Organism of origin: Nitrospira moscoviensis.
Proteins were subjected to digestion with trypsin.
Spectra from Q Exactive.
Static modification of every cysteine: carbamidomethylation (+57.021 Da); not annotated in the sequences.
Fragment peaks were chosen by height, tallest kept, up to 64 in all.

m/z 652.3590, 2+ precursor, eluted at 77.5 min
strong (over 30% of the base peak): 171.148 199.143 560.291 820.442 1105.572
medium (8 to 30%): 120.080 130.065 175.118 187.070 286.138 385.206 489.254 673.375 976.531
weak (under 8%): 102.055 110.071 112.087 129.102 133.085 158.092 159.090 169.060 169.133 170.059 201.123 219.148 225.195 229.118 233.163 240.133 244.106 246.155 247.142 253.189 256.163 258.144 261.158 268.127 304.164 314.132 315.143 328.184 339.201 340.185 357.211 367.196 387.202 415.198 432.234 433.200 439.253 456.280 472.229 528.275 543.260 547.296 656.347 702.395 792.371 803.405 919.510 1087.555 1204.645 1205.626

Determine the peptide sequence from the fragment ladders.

The neutral mass calculated from the precursor m/z 652.3590 and charge 2+ is 1302.703 Da.

Stepping through the y ions from the C-terminus, beginning from water plus a proton (19.018):
y1 175.118: +156.100 = R
y2 246.155: +71.037 = A
y3 432.234: +186.079 = W
y4 489.254: +57.020 = G
y5 560.291: +71.037 = A
y6 673.375: +113.084 = L/I
y7 820.442: +147.067 = F
y8 919.510: +99.068 = V
y9 976.531: +57.021 = G
y10 1105.572: +129.041 = E
y11 1204.645: +99.073 = V
MH+ minus the last y ion: 99.07 = V

b series (read from the N-terminus; start 1.007, a proton):
b2 199.143: +198.136 = a mass that would fit V + V
b3 328.184: +129.041 = E
b4 385.206: +57.022 = G

The peptide that matches is VVEGVFLAGWAR, with a calculated mass of 1302.708 Da. Caveat: nothing in these steps tells L from I.

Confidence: 99%
Peaks accounted for: 175.118 -> y1 | 246.155 -> y2 | 432.234 -> y3 | 489.254 -> y4 | 560.291 -> y5 | 673.375 -> y6 | 820.442 -> y7 | 919.510 -> y8 | 976.531 -> y9 | 1105.572 -> y10 | 1204.645 -> y11 | 199.143 -> b2 | 328.184 -> b3 | 385.206 -> b4 | 158.092 -> y1-NH3 | 472.229 -> y4-NH3 | 543.260 -> y5-NH3 | 656.347 -> y6-NH3 | 1087.555 -> y10-H2O | 367.196 -> b4-H2O | 171.148 -> a2 | 357.211 -> a4 | 169.060 -> internal EG-H2O | 187.070 -> internal EG | 201.123 -> internal VE-CO | 219.148 -> internal VF-CO | 229.118 -> internal VE | 233.163 -> internal FL-CO | 244.106 -> internal GW | 247.142 -> internal VF | 261.158 -> internal FL | 268.127 -> internal VEG-H2O | 286.138 -> internal VEG | 304.164 -> internal GVF | 315.143 -> internal AGW | 102.055 -> imm. E | 112.087 -> imm. R-NH3 | 120.080 -> imm. F | 159.090 -> imm. W